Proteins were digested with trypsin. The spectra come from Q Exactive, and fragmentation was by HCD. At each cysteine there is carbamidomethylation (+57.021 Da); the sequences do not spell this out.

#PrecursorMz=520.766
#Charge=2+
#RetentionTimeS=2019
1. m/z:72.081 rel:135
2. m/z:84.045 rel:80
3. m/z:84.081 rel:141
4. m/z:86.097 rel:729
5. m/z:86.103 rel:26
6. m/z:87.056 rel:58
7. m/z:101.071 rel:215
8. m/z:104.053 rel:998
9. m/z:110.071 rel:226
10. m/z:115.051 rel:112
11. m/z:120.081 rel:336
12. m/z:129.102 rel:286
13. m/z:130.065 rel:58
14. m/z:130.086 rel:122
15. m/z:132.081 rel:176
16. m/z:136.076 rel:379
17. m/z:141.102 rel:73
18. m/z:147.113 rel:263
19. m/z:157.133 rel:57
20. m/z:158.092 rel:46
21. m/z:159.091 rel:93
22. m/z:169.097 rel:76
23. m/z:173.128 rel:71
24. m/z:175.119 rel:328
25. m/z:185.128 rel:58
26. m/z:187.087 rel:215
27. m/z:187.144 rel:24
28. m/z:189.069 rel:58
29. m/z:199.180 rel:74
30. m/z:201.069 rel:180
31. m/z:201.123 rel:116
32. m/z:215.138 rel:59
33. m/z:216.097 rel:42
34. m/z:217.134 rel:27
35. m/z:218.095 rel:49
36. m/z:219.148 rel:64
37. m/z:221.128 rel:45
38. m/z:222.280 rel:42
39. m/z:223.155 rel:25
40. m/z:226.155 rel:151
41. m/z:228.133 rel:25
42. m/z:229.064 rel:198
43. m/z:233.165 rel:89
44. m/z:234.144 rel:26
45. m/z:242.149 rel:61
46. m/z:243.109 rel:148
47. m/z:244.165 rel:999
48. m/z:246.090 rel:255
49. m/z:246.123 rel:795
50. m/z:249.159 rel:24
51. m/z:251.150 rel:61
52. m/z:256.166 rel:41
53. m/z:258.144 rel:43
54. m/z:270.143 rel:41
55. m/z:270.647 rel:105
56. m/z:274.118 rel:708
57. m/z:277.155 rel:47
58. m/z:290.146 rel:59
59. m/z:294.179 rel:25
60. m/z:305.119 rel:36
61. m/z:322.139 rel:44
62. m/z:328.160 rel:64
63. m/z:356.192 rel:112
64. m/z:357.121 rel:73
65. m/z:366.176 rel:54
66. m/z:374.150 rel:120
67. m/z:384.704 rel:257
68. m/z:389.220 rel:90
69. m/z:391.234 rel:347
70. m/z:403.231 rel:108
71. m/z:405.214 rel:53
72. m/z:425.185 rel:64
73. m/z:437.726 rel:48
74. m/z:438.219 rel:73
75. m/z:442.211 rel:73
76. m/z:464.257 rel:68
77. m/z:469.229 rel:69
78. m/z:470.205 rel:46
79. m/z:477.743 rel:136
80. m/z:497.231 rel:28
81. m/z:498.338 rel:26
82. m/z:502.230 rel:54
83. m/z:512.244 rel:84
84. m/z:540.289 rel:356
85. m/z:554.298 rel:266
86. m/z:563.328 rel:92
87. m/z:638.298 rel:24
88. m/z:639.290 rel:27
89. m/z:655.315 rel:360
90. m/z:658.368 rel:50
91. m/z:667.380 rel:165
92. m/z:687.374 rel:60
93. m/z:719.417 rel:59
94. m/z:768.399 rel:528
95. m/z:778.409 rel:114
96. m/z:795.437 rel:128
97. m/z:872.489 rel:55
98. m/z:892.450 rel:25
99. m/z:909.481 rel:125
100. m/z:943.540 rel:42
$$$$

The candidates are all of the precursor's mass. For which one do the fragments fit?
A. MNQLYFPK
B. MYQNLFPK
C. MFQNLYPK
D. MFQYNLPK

MNQLYFPK, option A. Matching the b and y ions to the spectrum gives 9 for A, 4 for B, 3 for C and 3 for D.

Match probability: 0.99
Annotation: 147.113 -> y1, 244.165 -> y2, 391.234 -> y3, 554.298 -> y4, 667.380 -> y5, 795.437 -> y6, 909.481 -> y7, 246.090 -> b2, 374.150 -> b3, 129.102 -> y1-H2O, 130.086 -> y1-NH3, 226.155 -> y2-H2O, 778.409 -> y6-NH3, 892.450 -> y7-NH3, 229.064 -> b2-NH3, 357.121 -> b3-NH3, 470.205 -> b4-NH3, 218.095 -> a2, 242.149 -> internal QL, 243.109 -> internal NQ, 249.159 -> internal LY-CO, 277.155 -> internal LY, 356.192 -> internal NQL, 405.214 -> internal QLY, 84.045 -> imm(Q-NH3), 84.081 -> imm(K-NH3), 86.097 -> imm(L/I), 87.056 -> imm(N), 101.071 -> imm(Q), 104.053 -> imm(M), 120.081 -> imm(F), 136.076 -> imm(Y)